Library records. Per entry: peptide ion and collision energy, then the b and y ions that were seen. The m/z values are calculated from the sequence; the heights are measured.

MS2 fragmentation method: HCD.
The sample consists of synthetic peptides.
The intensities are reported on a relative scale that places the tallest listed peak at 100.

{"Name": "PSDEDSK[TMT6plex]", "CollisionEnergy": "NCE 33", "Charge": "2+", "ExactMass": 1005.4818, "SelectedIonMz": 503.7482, "mz": [909.436, 463.308, 376.276, 822.404, 578.335, 185.092, 300.119, 707.377, 429.162, 544.189, 455.222], "intensity": [100, 85, 60, 59, 55, 40, 29, 29, 20, 17, 7], "label": ["y6", "y2", "y1", "y5", "y3", "b2", "b3", "y4", "b4", "b5", "y6++"]}

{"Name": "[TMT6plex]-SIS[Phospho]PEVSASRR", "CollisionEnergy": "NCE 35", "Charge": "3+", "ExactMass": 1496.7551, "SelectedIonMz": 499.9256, "mz": [451.246, 338.198, 175.119, 576.321, 288.664, 317.202, 430.286, 489.289, 675.390, 823.380, 418.252, 245.148, 209.630, 402.720, 662.329, 166.114, 331.220, 597.285, 804.432], "intensity": [100, 60, 34, 21, 16, 8, 7, 7, 7, 7, 5, 4, 2, 2, 2, 1, 1, 1, 1], "label": ["y8++", "y6++", "y1", "y5", "y5++", "b1", "b2", "y4", "y6", "b5", "y3", "y4++", "y3++", "y7++", "b10++", "y2++", "y2", "b3", "y7"]}

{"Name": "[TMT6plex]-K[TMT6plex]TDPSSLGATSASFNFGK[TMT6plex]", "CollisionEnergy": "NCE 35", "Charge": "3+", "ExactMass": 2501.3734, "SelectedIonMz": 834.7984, "mz": [402.255, 622.866, 803.503, 433.297, 580.366, 658.385, 537.813, 694.409, 928.509, 376.276, 841.477, 1086.578, 594.355, 708.909, 999.546, 1187.626, 494.297, 1315.684, 752.425, 1244.725, 587.428, 1074.620, 344.742, 1258.663, 1699.885, 294.218, 450.781, 787.943, 831.459, 987.588, 1416.810], "intensity": [100, 35, 31, 29, 28, 20, 19, 19, 17, 15, 12, 12, 11, 9, 8, 8, 7, 7, 5, 5, 4, 4, 3, 3, 3, 2, 2, 2, 2, 2, 2], "label": ["b3++", "b8++", "b3", "y2", "y3", "b9++", "b6++", "y4", "y6", "y1", "y5", "y8", "b7++", "b10++", "y7", "y9", "b5++", "y11", "b11++", "b8", "b1", "b6", "b2++", "y10", "y15", "b1++", "b4++", "b12++", "b13++", "b5", "b10"]}

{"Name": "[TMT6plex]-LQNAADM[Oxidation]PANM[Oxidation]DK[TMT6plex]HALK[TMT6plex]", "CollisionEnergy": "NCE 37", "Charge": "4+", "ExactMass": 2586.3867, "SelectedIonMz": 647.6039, "mz": [585.356, 842.457, 527.860, 656.393, 799.958, 489.360, 533.641, 560.397, 471.313, 715.913, 376.276, 727.430, 989.492, 343.254, 352.243, 697.456, 349.232, 751.432, 658.892, 477.611, 582.653, 501.290, 873.476, 390.585, 439.597, 620.995, 676.673, 930.989, 1054.714], "intensity": [100, 96, 61, 58, 58, 44, 44, 42, 39, 32, 31, 28, 20, 17, 14, 14, 13, 13, 12, 7, 7, 3, 3, 2, 2, 2, 2, 2, 2], "label": ["b3", "b6", "y5++", "b4", "y10++", "y2", "y10+++", "y3", "b2", "y8++", "y1", "b5", "b7", "b1", "y5+++", "y4", "y4++", "y9++", "y7++", "y8+++", "y11+++", "y9+++", "y11++", "y6+++", "y7+++", "y12+++", "b14+++", "y12++", "y5"]}

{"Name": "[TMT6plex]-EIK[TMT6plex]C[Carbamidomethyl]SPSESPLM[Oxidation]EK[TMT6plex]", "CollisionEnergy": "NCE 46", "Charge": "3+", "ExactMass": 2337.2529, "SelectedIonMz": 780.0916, "mz": [359.213, 376.276, 505.318, 472.297, 538.812, 695.376, 630.855, 495.296, 415.281, 738.892, 829.555, 652.354, 989.585, 1076.617, 587.339, 787.418, 1389.745, 583.302, 1260.702, 765.438], "intensity": [100, 69, 42, 40, 32, 27, 24, 20, 14, 14, 14, 8, 7, 6, 5, 3, 3, 2, 2, 1], "label": ["b1", "y1", "y2", "b2", "b5++", "b8++", "b7++", "b4++", "b3++", "b9++", "b3", "y3", "b4", "b5", "b6++", "b10++", "b8", "y8++", "b7", "y4"]}

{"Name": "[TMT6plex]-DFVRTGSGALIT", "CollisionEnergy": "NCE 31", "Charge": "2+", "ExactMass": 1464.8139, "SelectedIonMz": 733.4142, "mz": [673.885, 617.343, 560.801, 1233.679, 345.197, 233.150, 1121.631, 1120.595, 492.266, 591.334, 875.495, 120.066, 496.772, 525.282, 747.435, 974.563, 1346.763], "intensity": [100, 91, 19, 14, 11, 8, 8, 5, 3, 3, 3, 2, 2, 2, 2, 2, 1], "label": ["b11++", "b10++", "b9++", "b10", "b1", "y2", "y11", "b9", "b2", "b3", "y9", "y1", "b7++", "b8++", "b4", "y10", "b11"]}

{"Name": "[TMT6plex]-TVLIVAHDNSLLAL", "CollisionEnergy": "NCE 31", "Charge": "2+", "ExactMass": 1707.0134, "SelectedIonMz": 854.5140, "mz": [640.364, 696.906, 753.448, 596.848, 539.827, 788.967, 826.560, 755.523, 656.454, 543.370, 482.313, 430.286, 1078.646], "intensity": [100, 61, 55, 48, 39, 38, 34, 25, 23, 15, 14, 5, 5], "label": ["b10++", "b11++", "b12++", "b9++", "b8++", "b13++", "b6", "b5", "b4", "b3", "b7++", "b2", "b8"]}

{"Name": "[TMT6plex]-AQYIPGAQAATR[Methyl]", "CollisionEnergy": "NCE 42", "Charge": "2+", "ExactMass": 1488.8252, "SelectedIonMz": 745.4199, "mz": [429.266, 592.329, 301.207, 189.135, 705.413, 785.426, 898.510, 930.525, 688.374, 1061.574, 432.257, 859.488, 361.219, 1189.632, 290.182, 560.315, 631.352, 1058.583, 393.217], "intensity": [100, 83, 55, 52, 50, 41, 7, 7, 6, 6, 5, 5, 4, 4, 3, 3, 2, 2, 1], "label": ["b2", "b3", "b1", "y1", "b4", "y8", "y9", "b7", "y7", "y10", "y4", "b6", "y3", "y11", "y2", "y5", "y6", "b8", "y8++"]}

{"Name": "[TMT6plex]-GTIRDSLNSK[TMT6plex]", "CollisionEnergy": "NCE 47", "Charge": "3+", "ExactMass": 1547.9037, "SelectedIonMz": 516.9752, "mz": [388.239, 376.276, 463.308, 577.351, 501.323, 386.729, 287.192, 543.809, 777.467, 389.237, 892.494, 329.216, 690.435, 430.245], "intensity": [100, 91, 90, 84, 73, 29, 26, 20, 20, 17, 14, 13, 10, 8], "label": ["b2", "y1", "y2", "y3", "b3", "b5++", "b1", "b8++", "y5", "y5++", "y6", "b4++", "y4", "b6++"]}

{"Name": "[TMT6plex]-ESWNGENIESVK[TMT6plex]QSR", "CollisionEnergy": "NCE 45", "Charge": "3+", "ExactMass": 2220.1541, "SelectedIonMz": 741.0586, "mz": [446.245, 359.213, 175.119, 632.324, 746.367, 803.389, 932.431, 1046.474, 933.568, 1062.610, 262.151, 390.210, 467.288, 1289.737, 846.536, 1175.695, 747.467, 888.466, 1475.802, 588.351, 1159.558, 1288.601, 1375.633, 1589.844, 531.809], "intensity": [100, 92, 50, 49, 46, 44, 36, 31, 18, 18, 15, 15, 13, 8, 6, 6, 5, 5, 5, 3, 3, 3, 3, 3, 2], "label": ["b2", "b1", "y1", "b3", "b4", "b5", "b6", "b7", "y6", "y7", "y2", "y3", "y6++", "y9", "y5", "y8", "y4", "y13++", "y11", "y8++", "b8", "b9", "b10", "y12", "y7++"]}